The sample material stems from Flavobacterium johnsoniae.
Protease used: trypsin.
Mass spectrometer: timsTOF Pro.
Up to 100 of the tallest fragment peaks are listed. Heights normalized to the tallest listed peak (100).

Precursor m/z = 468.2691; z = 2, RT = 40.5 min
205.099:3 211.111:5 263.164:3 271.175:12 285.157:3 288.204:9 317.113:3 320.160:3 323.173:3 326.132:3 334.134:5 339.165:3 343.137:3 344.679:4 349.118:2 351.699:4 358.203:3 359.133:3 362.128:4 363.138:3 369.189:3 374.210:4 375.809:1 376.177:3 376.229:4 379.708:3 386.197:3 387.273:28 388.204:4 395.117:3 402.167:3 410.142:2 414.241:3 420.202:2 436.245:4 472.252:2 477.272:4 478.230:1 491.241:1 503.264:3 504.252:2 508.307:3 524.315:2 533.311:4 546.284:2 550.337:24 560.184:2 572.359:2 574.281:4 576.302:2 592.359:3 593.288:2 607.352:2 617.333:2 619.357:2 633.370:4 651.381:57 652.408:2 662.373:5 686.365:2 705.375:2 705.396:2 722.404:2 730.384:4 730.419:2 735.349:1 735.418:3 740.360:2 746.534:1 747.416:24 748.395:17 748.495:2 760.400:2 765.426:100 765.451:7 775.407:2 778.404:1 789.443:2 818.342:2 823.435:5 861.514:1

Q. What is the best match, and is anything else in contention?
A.
* GINTYVIR (confidence 0.99)

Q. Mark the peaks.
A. 288.204 y2 | 387.273 y3 | 550.337 y4 | 651.381 y5 | 765.426 y6 | 285.157 b3 | 271.175 y2-17 | 533.311 y4-17 | 633.370 y5-18 | 747.416 y6-18 | 748.395 y6-17 | 374.210 y6-18^2 | 477.272 internal-TYVI | 478.230 internal-NTYV

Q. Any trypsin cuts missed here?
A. The peptide contains none.

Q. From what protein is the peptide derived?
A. Starch-binding associating with outer membrane (SAMN05444388_101373, A0A1M5GES7), residues 403 to 410.

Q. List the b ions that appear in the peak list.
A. b3.